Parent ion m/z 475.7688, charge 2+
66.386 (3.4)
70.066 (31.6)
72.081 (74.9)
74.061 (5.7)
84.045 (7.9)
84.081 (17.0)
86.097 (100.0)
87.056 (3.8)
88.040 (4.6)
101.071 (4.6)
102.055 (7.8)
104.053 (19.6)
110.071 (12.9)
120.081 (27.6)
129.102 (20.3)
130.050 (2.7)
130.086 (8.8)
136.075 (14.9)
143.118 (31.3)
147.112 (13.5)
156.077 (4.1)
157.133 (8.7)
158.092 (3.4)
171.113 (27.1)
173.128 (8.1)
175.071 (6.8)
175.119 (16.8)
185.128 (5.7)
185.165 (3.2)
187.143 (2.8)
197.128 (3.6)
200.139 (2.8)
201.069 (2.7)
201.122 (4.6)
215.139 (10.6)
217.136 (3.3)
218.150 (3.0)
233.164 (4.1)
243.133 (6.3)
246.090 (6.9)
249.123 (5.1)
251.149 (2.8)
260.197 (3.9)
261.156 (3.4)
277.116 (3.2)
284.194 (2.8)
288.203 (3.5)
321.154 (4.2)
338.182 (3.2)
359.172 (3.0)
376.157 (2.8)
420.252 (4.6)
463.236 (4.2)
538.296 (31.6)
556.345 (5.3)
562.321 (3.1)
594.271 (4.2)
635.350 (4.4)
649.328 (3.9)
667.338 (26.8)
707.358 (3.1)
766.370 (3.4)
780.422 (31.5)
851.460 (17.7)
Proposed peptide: VALESLYR
Confidence: confident
Modified residues: none; Molecular formula: C43H71N11O13; Calculated mass: 949.5233 Da; Share of listed intensity explained: 62%; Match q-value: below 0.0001; Neutral mass: 949.523 Da; Residues the ladder does not order: S5-L6
Peaks accounted for:
72.081 → immonium V
84.045 → immonium E-H2O
86.097 → immonium L/I
102.055 → immonium E
136.075 → immonium Y
143.118 → a2
157.133 → AL-CO internal
158.092 → y1-NH3
171.113 → b2
173.128 → SL-CO internal
175.119 → y1
185.128 → AL internal
201.122 → SL internal
215.139 → LE-CO internal
243.133 → LE internal
284.194 → b3
321.154 → y2-NH3
338.182 → y2
538.296 → y4
649.328 → y5-H2O
667.338 → y5
780.422 → y6
851.460 → y7
Probable second peptide in the scan: MNLMNMAK [z=2] - y1 147.112, y2 218.150, b2 246.090, b3 359.172, y4 463.236, y5 594.271, y6 707.358

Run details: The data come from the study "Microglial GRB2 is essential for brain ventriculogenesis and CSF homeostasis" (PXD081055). This one is from Mus musculus. Recorded for this sample: material: whole brain; genotype: wild type (Grb2 fl/fl control). The peptides result from digestion with trypsin. MS instrument: Q Exactive Plus | fragmentation: HCD.